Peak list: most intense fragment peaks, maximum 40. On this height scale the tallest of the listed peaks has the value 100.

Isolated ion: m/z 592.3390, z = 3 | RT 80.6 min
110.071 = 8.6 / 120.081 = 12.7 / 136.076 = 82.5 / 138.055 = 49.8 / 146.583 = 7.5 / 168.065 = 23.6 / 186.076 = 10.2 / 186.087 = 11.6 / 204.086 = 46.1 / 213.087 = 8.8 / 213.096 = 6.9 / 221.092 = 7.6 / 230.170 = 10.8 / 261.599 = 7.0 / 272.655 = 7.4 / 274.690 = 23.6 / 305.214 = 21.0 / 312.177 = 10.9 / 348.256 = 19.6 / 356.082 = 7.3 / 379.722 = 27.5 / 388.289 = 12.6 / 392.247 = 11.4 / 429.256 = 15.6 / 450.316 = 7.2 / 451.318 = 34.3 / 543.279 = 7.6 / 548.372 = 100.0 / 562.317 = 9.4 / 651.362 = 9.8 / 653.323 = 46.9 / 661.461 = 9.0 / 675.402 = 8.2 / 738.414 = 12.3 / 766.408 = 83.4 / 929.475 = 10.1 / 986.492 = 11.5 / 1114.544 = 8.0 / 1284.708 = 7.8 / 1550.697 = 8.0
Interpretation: [+304.2071]-STC[+57.0215]LYGQLPK[+304.2071] (confidence 99%)
Chemical formula: C67[13C]14H133N15[15N]4O22S
Calculated monoisotopic mass: 1773.9944 Da
Precursor mass error: +0.4 ppm
Cleavages seen: 8 of 9
Precursor neutral mass: 1773.995 Da
Annotation:
136.076: Y immonium
186.087: internal GQ
221.092: internal YG
274.690: y2++
305.214: whole tag
392.247: b1
451.318: y1
548.372: y2
653.323: b3
661.461: y3
738.414: a4
766.408: b4
929.475: b5
986.492: b6
1114.544: b7

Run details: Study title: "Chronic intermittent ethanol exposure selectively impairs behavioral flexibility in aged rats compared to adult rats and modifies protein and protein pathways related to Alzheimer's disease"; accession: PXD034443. Species of origin: Rattus norvegicus. Sample conditions: material: hippocampus; time: aged (70 weeks old at start); extract: phosphopeptide enrichment; tmt mix: ethanol gavage and water gavage rats; fraction: 11. The digesting enzyme was trypsin. The experiment used Q Exactive HF as its mass spectrometer.